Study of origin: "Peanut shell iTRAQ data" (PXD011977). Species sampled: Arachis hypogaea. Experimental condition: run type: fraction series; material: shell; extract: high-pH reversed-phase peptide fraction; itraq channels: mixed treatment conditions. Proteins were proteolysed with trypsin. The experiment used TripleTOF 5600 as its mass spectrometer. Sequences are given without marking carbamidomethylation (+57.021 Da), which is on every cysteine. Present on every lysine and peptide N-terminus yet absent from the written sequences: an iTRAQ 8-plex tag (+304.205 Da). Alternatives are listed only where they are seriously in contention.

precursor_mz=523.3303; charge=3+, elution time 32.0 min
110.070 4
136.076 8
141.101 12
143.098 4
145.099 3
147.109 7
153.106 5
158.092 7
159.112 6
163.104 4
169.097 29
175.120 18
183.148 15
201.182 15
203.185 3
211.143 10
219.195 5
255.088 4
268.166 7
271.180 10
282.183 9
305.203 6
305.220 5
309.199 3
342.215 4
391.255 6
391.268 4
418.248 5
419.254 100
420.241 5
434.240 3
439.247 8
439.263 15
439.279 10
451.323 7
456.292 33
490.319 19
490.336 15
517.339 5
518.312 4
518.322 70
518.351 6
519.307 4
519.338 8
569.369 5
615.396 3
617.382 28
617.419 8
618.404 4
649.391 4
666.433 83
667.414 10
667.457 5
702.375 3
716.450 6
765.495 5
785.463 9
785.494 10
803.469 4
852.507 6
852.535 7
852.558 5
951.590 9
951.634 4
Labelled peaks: 141.101 int PA-CO, 158.092 y1-NH3, 169.097 int PA, 175.120 y1, 183.148 int PL-CO, 211.143 int PL, 271.180 y2-NH3, 342.215 y3-NH3, 391.255 a1, 418.248 y8-NH3++, 419.254 b1, 439.263 y4-NH3, 456.292 y4, 490.336 a2, 517.339 prec-H2O+++, 518.322 b2, 569.369 y5, 617.382 b3, 649.391 y6-NH3, 666.433 y6, 716.450 b4, 765.495 y7, 785.494 b5-H2O, 852.535 y8, 951.590 y9
Rank 1: NVVVSVPLPALR
Conf.: firm, 99%
Formula: C65[13C]7H126N19[15N]O18
Calculated mass: 1566.9764 Da
Explained intensity: 68%
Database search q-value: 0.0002
Measured neutral mass: 1566.969 Da